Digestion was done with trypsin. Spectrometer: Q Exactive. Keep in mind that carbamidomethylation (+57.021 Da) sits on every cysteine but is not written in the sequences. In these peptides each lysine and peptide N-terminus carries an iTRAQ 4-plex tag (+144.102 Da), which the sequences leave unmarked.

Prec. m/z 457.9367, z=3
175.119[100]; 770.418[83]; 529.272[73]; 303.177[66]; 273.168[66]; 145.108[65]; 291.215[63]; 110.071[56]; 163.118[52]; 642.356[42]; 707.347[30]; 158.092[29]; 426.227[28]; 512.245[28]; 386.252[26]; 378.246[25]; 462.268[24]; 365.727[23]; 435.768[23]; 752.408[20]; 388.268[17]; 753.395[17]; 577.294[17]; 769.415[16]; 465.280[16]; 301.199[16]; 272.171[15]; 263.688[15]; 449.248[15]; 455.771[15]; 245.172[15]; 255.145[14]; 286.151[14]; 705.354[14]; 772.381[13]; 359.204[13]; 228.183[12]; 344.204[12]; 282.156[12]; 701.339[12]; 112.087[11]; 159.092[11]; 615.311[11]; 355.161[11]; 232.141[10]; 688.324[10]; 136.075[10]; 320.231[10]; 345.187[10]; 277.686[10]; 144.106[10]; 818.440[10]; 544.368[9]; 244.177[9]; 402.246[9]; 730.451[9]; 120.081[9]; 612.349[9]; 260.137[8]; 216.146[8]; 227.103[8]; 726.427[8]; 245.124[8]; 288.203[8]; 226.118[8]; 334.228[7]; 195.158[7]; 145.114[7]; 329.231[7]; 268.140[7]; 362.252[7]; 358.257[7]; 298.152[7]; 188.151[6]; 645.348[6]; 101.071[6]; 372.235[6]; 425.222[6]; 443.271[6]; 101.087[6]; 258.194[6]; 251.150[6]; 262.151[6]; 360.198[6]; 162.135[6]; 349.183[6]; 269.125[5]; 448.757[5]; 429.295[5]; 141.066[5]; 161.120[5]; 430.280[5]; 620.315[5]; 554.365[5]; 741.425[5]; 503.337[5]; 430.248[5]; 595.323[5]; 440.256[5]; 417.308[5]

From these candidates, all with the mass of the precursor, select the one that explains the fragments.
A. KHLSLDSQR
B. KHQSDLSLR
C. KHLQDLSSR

KHLQDLSSR (C). b and y ion matches: 8 for A, 6 for B and 12 for C.

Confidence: 99%
Identified fragments: y1 +R 175.119; y2 +S 262.151; y3 +S 349.183; y4 +L 462.268; y5 +D 577.294; y6 +Q 705.354; y7 +L 818.440; b1 +K 417.308; b2 +H 554.365; b2(2+) 277.686; b3(2+) +L 334.228; b5(2+) +QD 455.771; y1-17 158.092; y2-17 245.124; y6-17 688.324; Q immonium 101.071; H immonium 110.071; R-17 immonium 112.087; tag ion 145.108